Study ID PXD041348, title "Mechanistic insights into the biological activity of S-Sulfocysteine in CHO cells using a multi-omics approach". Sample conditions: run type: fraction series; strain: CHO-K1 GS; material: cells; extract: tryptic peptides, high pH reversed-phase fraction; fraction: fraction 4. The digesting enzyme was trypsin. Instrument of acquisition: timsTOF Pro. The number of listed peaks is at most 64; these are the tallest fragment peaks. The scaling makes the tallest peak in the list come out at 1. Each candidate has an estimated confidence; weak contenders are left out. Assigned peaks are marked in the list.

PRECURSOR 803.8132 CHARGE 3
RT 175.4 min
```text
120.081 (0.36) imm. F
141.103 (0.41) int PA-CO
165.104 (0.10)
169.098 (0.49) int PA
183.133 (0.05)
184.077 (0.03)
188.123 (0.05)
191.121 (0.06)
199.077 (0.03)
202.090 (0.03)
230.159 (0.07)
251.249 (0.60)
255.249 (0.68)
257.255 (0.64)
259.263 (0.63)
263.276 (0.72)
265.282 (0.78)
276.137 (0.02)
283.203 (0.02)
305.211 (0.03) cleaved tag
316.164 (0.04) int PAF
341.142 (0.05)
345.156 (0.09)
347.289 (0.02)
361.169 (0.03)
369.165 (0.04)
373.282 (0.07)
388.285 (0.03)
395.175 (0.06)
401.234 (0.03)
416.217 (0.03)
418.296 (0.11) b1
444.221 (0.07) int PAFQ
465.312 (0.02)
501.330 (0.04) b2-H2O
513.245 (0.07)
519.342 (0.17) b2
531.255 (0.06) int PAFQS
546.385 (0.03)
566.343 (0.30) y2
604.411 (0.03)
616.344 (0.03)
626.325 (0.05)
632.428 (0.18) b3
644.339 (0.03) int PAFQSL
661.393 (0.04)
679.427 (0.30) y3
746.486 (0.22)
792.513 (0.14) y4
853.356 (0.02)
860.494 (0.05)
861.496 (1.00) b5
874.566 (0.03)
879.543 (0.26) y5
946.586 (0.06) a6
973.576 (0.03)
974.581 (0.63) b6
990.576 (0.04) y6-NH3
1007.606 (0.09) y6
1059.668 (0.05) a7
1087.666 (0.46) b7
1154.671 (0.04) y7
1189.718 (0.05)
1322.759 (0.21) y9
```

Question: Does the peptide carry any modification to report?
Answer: Yes, as follows: a TMTpro tag on the N-terminus and a TMTpro tag on K15.

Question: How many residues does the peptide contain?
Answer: Peptide length = 16 residues.

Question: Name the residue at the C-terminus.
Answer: Aspartate, written D.

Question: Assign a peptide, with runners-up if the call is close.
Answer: [TMTpro]-ITLNDLIPAFQSLLK[TMTpro]D
ID confidence: 0.99

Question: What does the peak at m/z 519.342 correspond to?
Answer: Peak at m/z 519.342, assigned b2: the first 2 residues (IT), charge 1+.

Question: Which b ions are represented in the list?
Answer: b1, b2, b3, b5, b6 and b7.